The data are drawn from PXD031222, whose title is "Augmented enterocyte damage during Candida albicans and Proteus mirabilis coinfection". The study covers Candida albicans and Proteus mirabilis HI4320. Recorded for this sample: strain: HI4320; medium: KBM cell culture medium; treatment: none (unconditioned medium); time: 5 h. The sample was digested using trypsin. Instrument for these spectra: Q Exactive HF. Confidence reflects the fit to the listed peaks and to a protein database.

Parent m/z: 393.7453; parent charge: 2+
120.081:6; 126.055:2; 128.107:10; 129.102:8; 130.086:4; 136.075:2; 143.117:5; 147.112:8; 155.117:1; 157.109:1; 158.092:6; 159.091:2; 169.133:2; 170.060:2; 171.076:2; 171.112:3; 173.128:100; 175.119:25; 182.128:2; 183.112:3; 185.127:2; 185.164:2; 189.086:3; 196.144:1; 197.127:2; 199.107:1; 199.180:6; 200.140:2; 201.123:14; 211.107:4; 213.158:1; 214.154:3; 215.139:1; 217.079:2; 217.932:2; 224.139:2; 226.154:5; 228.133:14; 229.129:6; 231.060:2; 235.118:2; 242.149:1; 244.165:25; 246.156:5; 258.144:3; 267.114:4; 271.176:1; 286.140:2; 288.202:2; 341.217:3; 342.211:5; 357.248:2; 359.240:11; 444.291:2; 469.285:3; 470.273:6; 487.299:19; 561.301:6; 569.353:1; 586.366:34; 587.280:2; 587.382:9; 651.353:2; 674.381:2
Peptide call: SIVQIAR 99%
Modifications: none | Molecular formula: C34H63N11O10 | Calculated mass: 785.4759 Da | Share of listed intensity explained: 63% | Backbone bonds with an ion: 5 of 6 | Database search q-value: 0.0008 | Protein: Outer membrane protein TolC (tolC, B4EW37) | Residues: 344-350 | Measured neutral mass: 785.476 Da
Peak identities: 157.109 y1-H2O; 158.092 y1-NH3; 173.128 a2; 175.119 y1; 183.112 b2-H2O; 185.127 internal-IA; 185.164 internal-IV-CO; 200.140 internal-VQ-CO; 201.123 b2; 213.158 internal-IV; 214.154 internal-QI-CO; 228.133 internal-VQ; 229.129 y2-NH3; 242.149 internal-QI; 246.156 y2; 341.217 internal-IVQ; 342.211 y3-NH3; 359.240 y3; 469.285 y4-H2O; 470.273 y4-NH3; 487.299 y4; 586.366 y5